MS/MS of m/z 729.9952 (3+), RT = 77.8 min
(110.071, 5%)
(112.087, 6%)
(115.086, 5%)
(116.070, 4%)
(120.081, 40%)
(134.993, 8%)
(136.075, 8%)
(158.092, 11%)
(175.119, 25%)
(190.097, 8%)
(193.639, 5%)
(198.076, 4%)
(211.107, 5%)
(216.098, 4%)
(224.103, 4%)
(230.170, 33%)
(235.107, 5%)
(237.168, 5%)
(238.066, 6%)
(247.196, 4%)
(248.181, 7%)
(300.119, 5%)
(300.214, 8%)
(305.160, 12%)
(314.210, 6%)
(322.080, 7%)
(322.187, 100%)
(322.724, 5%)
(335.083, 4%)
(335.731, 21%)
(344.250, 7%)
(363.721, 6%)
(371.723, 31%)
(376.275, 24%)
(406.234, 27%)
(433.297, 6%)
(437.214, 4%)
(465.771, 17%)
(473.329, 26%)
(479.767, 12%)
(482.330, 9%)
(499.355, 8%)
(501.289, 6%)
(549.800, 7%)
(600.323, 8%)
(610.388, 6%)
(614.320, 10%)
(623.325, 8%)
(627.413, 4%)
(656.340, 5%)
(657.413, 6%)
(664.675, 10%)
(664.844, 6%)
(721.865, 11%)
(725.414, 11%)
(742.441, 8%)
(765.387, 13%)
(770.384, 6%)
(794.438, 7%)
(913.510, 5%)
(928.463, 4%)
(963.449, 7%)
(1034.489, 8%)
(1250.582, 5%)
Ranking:
#1 [+229.1629]-RLQDS[+79.9663]FAS[+79.9663]ETNLDFR, probability 85%
#2 [+229.1629]-RLQDS[+79.9663]FASET[+79.9663]NLDFR, probability 10%
Same sequence; the site is what is uncertain.
PTMs: a TMT 6/10/11-plex tag on the N-terminus, phosphorylation on S5 and phosphorylation on S8
Elemental formula: C85[13C]4H141N24[15N]O35P2
Calculated monoisotopic mass: 2186.9602 Da
Mass error: +1.6 ppm
Explained intensity: 55%
Backbone bonds with an ion: 8 of 14
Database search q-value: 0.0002
Precursor neutral mass: 2186.964 Da
Annotation (first sequence): y_2 at 322.19; immonium F at 120.08; intact tag at 230.17; b_4++ at 371.72; b_5-H3PO4++ at 406.23; y_1 at 175.12; y_6 at 765.39; b_6-H3PO4++ at 479.77; y_2-NH3 at 305.16; y_1-NH3 at 158.09; b_4-NH3 at 725.41; b_2-NH3 at 482.33; y_9-H3PO4 at 1034.49; b_2 at 499.36; b_4 at 742.44; y_8-H3PO4 at 963.45; b_3++ at 314.21; b_3-NH3 at 610.39; immonium R-NH3 at 112.09; b_1++ at 193.64; TN internal at 216.10; y_3 at 437.21; b_3 at 627.41

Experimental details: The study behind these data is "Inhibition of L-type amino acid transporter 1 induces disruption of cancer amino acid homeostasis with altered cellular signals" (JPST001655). Material from Homo sapiens was analysed. The sample: material: biliary tract cancer cells; strain: KKU-100; time: 15 min; extract: Fe(III)-IMAC phosphopeptide enrichment. Enzyme: trypsin. Recorded on Q Exactive.